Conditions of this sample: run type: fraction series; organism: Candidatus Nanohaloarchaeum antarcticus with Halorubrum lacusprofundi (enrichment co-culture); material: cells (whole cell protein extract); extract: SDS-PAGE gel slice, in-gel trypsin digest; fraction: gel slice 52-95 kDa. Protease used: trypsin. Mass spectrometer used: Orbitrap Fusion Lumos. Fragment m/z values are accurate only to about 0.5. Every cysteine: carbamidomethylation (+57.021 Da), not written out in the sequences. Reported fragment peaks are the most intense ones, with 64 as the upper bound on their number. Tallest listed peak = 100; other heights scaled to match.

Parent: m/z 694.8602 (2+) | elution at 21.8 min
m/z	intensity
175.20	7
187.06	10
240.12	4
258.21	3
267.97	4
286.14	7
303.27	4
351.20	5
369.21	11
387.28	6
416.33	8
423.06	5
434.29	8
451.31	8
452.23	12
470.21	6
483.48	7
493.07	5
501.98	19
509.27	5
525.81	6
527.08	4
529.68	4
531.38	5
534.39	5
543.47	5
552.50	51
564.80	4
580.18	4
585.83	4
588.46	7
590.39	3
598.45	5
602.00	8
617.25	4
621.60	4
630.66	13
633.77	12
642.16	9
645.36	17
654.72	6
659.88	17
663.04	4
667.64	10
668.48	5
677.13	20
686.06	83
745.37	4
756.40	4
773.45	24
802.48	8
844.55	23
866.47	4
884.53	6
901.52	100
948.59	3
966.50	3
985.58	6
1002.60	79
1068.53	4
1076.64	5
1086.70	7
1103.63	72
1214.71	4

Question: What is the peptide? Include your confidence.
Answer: EGVTTGAQNDIKR
Match confidence: near certain
Also possible: nothing close

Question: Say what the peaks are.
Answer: 901.52 y8; 686.06 precursor-H2O(2+); 1002.60 y9; 1103.63 y10; 552.50 y10(2+); 773.45 y6; 844.55 y7; 501.98 y9(2+); 645.36 y5; 630.66 y12(2+); 369.21 b4-H2O; 187.06 b2; 451.31 y8(2+); 602.00 y11(2+); 416.33 y3; 286.14 b3; 175.20 y1; 884.53 y8-NH3; 985.58 y9-NH3; 470.21 b5-H2O; 531.38 y4; 598.45 b7-H2O; 1068.53 b11-H2O; 1214.71 b12; 303.27 y2; 756.40 y6-NH3; 258.21 a3